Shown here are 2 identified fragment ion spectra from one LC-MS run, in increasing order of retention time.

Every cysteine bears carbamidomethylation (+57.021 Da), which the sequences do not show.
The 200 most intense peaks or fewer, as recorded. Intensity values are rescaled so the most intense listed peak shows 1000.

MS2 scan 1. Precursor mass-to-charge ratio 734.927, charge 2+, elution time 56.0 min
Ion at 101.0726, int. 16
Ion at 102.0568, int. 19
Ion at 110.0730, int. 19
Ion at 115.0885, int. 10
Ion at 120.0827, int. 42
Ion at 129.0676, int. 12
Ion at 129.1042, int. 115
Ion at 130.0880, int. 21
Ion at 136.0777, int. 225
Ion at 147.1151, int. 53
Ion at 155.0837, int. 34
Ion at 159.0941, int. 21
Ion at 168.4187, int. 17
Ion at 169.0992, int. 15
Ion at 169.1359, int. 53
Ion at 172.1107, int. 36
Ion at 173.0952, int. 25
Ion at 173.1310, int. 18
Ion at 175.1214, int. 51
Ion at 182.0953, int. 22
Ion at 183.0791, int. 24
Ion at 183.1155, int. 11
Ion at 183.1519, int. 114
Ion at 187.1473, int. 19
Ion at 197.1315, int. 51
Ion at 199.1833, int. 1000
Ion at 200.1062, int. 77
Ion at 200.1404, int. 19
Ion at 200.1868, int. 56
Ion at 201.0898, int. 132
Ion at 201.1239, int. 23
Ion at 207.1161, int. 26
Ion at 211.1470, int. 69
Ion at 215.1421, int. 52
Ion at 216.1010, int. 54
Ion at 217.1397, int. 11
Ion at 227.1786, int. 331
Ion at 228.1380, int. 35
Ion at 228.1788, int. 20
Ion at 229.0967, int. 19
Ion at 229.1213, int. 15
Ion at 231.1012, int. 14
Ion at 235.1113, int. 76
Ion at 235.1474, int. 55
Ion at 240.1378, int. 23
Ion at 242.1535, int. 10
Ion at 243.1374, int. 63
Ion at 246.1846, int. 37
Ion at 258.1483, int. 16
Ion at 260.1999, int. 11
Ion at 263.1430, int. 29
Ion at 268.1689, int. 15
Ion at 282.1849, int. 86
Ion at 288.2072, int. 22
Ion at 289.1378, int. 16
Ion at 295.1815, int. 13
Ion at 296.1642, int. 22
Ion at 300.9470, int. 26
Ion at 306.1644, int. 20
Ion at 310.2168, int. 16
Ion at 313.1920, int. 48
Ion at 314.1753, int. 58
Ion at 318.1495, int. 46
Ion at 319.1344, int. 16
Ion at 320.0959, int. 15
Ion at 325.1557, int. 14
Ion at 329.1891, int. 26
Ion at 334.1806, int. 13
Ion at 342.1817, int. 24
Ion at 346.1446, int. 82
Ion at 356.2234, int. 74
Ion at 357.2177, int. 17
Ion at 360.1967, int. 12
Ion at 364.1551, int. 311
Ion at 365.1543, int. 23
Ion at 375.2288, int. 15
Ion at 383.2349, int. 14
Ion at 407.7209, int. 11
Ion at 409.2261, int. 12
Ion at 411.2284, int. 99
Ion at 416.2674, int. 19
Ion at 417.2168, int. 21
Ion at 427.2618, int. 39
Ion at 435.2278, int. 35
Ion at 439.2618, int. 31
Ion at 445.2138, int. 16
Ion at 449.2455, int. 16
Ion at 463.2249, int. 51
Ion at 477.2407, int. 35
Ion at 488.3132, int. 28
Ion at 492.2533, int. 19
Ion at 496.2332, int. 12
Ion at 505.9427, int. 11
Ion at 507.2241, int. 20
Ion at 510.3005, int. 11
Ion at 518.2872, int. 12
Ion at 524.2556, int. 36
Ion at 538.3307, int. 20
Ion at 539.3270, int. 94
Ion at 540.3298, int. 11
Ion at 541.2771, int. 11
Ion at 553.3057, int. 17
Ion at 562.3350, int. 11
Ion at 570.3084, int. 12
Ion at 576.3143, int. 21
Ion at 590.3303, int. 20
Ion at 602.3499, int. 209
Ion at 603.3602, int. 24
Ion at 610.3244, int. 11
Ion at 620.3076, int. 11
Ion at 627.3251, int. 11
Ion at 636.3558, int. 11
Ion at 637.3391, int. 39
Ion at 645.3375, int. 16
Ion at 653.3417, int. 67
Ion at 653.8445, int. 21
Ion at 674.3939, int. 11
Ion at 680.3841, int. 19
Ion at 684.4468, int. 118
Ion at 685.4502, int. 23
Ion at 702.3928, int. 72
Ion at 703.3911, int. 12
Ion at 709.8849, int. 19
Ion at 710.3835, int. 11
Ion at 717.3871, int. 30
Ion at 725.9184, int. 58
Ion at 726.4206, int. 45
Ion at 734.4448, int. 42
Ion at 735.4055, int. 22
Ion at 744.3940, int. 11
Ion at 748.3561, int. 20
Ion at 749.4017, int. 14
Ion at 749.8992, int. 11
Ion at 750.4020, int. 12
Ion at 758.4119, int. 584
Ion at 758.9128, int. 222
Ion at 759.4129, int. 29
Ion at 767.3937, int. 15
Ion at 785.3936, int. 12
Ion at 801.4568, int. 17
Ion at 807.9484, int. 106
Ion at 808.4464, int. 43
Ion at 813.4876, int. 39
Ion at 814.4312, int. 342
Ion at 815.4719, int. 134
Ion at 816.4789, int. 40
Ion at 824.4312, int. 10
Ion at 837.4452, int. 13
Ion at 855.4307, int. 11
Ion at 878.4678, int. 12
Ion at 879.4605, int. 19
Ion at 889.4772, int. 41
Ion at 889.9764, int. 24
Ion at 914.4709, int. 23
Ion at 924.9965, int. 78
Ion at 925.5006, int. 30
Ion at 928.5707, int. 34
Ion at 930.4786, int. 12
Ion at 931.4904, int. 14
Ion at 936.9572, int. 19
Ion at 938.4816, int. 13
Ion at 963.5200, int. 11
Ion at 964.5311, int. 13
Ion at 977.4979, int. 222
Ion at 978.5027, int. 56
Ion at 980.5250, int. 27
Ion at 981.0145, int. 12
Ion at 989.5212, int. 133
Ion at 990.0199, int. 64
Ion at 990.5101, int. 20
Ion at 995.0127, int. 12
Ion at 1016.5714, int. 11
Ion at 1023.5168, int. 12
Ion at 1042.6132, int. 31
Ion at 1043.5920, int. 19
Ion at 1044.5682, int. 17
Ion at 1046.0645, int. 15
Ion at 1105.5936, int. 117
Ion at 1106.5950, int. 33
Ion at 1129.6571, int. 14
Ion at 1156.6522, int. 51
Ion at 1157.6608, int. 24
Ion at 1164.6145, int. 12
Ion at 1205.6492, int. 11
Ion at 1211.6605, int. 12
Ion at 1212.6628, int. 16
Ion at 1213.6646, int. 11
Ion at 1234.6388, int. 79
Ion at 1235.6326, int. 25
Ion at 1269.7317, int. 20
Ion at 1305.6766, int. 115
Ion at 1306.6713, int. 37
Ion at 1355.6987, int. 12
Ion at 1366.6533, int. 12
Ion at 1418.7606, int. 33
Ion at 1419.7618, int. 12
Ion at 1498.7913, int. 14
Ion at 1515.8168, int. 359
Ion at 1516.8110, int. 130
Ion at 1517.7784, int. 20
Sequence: QAINNIMPVLEVK
Probability correct: 90%
Termini: one end was not made by the enzyme
Assignments:
  147.12 y1
  246.18 y2
  375.23 y3
  488.31 y4
  684.45 y6
  815.47 y7
  928.57 y8
  1042.61 y9
  1156.65 y10
  1269.73 y11
  200.11 b2
  313.19 b3
  541.28 b5
  129.10 y1-H2O
  130.09 y1-NH3
  357.22 y3-H2O
  182.10 b2-H2O
  183.08 b2-NH3
  295.18 b3-H2O
  296.16 b3-NH3
  409.23 b4-H2O
  524.26 b5-NH3
  636.36 b6-H2O
  637.34 b6-NH3
  767.39 b7-H2O
  963.52 b9-H2O
  1205.65 b11-H2O
  101.07 a1
  172.11 a2
  725.92 precursor-H2O++
  102.06 immonium E
  685.45 y6 isotope
  726.42 precursor-H2O++ isotope
  816.48 y7 isotope
  964.53 b9-H2O isotope
  1157.66 y10 isotope

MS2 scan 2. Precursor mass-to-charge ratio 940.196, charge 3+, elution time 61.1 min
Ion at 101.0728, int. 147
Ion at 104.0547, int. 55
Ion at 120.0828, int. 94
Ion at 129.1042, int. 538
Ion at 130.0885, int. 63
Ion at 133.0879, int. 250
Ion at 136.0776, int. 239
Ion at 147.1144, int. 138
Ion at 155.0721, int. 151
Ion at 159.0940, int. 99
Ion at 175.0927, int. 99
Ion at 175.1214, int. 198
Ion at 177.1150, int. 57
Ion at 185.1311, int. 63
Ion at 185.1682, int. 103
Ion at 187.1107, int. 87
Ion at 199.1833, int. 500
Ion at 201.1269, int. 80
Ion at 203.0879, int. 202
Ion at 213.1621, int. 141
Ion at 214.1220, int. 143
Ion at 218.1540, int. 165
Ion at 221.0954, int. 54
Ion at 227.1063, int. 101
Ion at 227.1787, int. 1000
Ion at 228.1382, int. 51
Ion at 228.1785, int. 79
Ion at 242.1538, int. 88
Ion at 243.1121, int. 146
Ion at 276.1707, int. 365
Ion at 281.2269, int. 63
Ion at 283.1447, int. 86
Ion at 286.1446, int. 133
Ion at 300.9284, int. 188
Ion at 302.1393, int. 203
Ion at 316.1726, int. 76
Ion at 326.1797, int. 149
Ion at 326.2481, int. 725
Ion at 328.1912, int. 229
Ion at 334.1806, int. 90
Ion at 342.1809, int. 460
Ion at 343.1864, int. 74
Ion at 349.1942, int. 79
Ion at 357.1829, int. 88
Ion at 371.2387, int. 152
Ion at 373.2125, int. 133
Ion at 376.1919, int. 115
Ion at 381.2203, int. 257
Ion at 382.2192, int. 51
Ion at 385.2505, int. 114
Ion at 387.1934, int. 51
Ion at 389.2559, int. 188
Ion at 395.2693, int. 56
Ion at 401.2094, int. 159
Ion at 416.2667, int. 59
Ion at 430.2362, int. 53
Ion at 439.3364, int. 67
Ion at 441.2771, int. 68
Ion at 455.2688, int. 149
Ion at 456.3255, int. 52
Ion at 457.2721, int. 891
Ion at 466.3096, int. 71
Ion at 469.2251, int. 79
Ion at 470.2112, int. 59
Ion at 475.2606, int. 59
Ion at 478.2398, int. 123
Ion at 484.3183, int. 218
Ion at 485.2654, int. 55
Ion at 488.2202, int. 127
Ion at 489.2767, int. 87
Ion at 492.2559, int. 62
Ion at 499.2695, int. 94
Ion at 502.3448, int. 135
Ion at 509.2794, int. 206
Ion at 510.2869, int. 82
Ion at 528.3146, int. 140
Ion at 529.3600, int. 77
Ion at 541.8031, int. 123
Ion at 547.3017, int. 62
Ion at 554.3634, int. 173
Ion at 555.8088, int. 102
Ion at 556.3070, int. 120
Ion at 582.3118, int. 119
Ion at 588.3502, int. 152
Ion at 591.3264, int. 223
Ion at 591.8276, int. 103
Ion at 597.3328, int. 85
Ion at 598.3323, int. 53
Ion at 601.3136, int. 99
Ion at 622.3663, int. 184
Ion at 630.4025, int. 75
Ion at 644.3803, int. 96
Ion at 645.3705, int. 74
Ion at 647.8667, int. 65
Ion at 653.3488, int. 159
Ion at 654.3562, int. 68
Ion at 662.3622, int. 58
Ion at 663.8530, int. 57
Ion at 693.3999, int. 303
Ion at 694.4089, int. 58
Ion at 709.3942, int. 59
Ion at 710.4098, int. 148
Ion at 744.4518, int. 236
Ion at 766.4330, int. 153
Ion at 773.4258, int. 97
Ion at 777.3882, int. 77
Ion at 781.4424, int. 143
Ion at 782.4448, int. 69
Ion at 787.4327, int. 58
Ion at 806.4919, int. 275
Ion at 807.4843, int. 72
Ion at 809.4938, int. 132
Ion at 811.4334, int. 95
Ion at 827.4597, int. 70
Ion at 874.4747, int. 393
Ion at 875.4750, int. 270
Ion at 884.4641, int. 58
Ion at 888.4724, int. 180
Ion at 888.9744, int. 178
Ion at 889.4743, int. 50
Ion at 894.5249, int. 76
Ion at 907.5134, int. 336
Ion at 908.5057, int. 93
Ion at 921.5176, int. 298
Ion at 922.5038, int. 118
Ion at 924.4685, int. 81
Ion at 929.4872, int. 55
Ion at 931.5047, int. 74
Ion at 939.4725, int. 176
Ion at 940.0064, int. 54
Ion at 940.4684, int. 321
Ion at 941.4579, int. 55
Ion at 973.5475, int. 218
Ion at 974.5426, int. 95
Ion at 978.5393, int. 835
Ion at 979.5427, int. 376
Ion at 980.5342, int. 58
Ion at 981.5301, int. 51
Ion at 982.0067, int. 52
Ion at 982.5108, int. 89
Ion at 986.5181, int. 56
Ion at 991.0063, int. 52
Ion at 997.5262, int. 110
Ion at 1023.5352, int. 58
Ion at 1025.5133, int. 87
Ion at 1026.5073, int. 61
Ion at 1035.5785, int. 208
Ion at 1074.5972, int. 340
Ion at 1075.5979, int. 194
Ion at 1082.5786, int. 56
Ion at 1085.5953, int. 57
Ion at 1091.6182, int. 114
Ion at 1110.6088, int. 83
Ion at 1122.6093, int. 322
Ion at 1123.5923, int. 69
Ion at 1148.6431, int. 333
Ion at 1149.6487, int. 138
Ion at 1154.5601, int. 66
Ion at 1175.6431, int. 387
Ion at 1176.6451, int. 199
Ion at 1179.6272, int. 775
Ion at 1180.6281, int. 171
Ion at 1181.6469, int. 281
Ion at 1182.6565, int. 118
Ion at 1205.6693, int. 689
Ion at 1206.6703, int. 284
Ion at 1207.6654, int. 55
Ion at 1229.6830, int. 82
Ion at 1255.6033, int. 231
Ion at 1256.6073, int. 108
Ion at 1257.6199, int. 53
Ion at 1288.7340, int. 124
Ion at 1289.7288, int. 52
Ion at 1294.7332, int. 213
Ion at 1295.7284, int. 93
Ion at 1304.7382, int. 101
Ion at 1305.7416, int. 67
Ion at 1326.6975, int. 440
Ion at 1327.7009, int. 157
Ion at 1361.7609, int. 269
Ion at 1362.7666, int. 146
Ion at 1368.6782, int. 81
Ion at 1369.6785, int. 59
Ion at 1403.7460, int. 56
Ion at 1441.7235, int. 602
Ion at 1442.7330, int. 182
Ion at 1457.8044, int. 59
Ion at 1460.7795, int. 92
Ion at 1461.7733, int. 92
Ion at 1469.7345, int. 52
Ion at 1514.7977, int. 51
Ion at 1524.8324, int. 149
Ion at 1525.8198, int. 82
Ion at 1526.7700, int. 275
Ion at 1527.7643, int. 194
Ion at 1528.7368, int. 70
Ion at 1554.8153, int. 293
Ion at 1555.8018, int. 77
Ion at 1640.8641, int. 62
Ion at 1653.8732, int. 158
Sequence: VSDVKPGQWLAIYGVGGLGN[Deamidated]LALQYAK
Probability correct: 99%
Assignments:
  147.11 y1
  218.15 y2
  381.22 y3
  509.28 y4
  622.37 y5
  693.40 y6
  806.49 y7
  921.52 y8
  978.54 y9
  1091.62 y10
  1148.64 y11
  1205.67 y12
  1304.74 y13
  1361.76 y14
  1524.83 y15
  187.11 b2
  302.14 b3
  401.21 b4
  811.43 b8
  997.53 b9
  499.27 b9++
  1110.61 b10
  555.81 b10++
  1181.65 b11
  591.33 b11++
  1294.73 b12
  647.87 b12++
  1457.80 b13
  129.10 y1-H2O
  130.09 y1-NH3
  201.13 y2-NH3
  492.26 y4-NH3
  1074.60 y10-NH3
  547.30 b10-NH3++
  1653.87 b16-NH3
  373.21 a4
  214.12 int(GVG)
  228.14 int(GGL)
  283.14 int(PGQ)
  286.14 int(LGN[Deamidated])
  334.18 int(IYG)
  357.18 int(GN[Deamidated]LA)
  430.24 int(SDVK)
  469.23 int(PGQW)
  582.31 int(PGQWL)
  653.35 int(PGQWLA)
  101.07 immonium Q
  136.08 immonium Y
  159.09 immonium W
  510.29 y4 isotope
  556.31 b10++ isotope
  591.83 b11++ isotope
  654.36 int(PGQWLA) isotope
  694.41 y6 isotope
  979.54 y9 isotope
  1075.60 y10-NH3 isotope
  1149.65 y11 isotope
  1182.66 b11 isotope
  1206.67 y12 isotope
  1207.67 y12 2nd isotope
  1295.73 b12 isotope
  1305.74 y13 isotope
  1362.77 y14 isotope

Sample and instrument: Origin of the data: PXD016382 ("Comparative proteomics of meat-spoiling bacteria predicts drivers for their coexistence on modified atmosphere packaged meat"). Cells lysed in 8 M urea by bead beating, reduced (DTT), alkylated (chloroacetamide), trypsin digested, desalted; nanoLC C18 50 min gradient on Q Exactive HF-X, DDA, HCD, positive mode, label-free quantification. Conditions of this sample: material: bacterial cells; medium: meat simulation medium; time: exponential growth phase. Enzyme used for proteolysis: trypsin. The mass spectrometer used was Q Exactive HF-X, with HCD as the fragmentation method.